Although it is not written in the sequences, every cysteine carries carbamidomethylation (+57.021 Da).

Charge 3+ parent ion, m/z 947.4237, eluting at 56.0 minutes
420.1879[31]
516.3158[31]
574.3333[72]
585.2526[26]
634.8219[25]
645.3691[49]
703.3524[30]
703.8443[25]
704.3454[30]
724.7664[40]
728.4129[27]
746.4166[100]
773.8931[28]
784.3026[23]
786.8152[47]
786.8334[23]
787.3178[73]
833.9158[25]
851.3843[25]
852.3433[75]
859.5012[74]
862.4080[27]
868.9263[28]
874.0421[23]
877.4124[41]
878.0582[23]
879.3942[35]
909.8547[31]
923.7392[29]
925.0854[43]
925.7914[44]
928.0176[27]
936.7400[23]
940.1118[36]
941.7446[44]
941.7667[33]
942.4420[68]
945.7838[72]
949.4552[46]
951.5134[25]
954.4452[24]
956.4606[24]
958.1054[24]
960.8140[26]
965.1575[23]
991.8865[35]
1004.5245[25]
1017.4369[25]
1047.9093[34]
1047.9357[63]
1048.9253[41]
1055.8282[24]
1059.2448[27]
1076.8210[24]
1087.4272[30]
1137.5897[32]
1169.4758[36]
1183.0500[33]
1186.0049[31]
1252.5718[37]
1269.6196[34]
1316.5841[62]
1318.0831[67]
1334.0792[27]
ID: AHEFEKDDDSNFHMDYITATANLR (confidence 0.90)
Formula: C122H178N34O43S | Calculated monoisotopic mass: 2839.2508 Da | Mass error: -0.5 ppm | Measured neutral mass: 2839.249 Da | Order not fixed by the main ion series: A1-H2, E3-D9, N11-F12, T20-R24
Peak assignments: y5 = 574.3333 | y6 +A = 645.3691 | y7 +T = 746.4166 | y8 +I = 859.5012 | y10 +DY = 1137.5897 | y11^2+ +M = 634.8219 | y12^2+ +H = 703.3524 | y14^2+ +NF = 833.9158 | y15^2+ +S = 877.4124 | y22^2+ = 1316.5841 | y22^3+ = 878.0582 | b9 = 1087.4272 | b13^2+ = 786.8152 | b14^2+ +M = 852.3433 | b15^2+ +D = 909.8547 | b17^2+ +YI = 1047.9357 | y7-18 = 728.4129 | b7-18^2+ = 420.1879 | precursor-17^3+ = 941.7446 | b13^2+ M+1 = 787.3178

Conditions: organism=Adineta vaga. Protein cleavage by trypsin. The spectra were recorded on timsTOF Pro.